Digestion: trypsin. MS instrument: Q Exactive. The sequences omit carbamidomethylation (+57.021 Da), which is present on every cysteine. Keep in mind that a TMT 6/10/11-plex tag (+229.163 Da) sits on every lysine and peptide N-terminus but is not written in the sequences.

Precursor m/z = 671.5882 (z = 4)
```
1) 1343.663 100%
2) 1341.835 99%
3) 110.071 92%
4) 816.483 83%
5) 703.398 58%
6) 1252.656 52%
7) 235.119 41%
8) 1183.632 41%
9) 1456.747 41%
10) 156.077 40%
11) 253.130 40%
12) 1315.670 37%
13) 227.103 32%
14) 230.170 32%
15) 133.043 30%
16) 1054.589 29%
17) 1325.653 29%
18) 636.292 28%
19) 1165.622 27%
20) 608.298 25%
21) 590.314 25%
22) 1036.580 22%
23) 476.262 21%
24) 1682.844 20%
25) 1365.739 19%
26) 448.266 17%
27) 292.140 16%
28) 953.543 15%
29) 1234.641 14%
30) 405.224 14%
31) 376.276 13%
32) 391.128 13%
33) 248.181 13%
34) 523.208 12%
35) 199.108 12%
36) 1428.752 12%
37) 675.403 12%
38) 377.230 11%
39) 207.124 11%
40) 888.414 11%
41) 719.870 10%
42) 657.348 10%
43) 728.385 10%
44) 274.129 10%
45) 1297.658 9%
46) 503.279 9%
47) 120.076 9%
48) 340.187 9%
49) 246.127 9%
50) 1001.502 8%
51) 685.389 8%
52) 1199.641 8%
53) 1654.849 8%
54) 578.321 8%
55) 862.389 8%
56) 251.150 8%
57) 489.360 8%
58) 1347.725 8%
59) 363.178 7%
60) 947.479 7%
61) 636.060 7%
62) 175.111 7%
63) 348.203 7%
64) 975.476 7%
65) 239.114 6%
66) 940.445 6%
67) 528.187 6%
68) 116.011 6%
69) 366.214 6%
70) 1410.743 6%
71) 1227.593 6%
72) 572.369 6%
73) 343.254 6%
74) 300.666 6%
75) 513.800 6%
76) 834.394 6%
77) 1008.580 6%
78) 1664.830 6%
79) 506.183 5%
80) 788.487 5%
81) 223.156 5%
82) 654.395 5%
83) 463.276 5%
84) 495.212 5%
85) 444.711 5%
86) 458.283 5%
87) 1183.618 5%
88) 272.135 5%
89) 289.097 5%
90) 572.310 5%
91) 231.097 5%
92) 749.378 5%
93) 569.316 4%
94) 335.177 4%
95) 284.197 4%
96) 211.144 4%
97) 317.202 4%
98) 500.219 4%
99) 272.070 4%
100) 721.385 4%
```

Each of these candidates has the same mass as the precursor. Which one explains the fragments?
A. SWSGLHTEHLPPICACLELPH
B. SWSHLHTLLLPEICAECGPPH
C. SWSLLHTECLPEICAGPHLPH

The peptide is SWSLLHTECLPEICAGPHLPH (C). Matches (b and y ions) = 7 for A, 5 for B and 21 for C.

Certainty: 99%
Matched peaks:
mz,ion
156.08,y1
253.13,y2
366.21,y3
300.67,y5^2
657.35,y6
728.39,y7
888.41,y8
444.71,y8^2
1001.50,y9
1227.59,y11
317.20,b1
503.28,b2
590.31,b3
703.40,b4
816.48,b5
953.54,b6
1054.59,b7
1183.63,b8
1343.66,b9
1456.75,b10
1682.84,b12
235.12,y2-18
348.20,y3-18
685.39,b4-18
1036.58,b7-18
1165.62,b8-18
1325.65,b9-18
719.87,b10-18^2
1664.83,b12-18
675.40,a4
788.49,a5
1315.67,a9
1428.75,a10
1654.85,a12
199.11,int(PE-28)
211.14,int(LP)
223.16,int(LH-28)
227.10,int(PE)
231.10,int(TE)
239.11,int(HT)
251.15,int(LH)
289.10,int(CAG)
292.14,int(GPH)
340.19,int(LPE)
363.18,int(AGPH)
391.13,int(TEC)
405.22,int(GPHL)
500.22,int(ECLP)
528.19,int(HTEC)
110.07,H immonium
133.04,C(cam) immonium
230.17,cleaved tag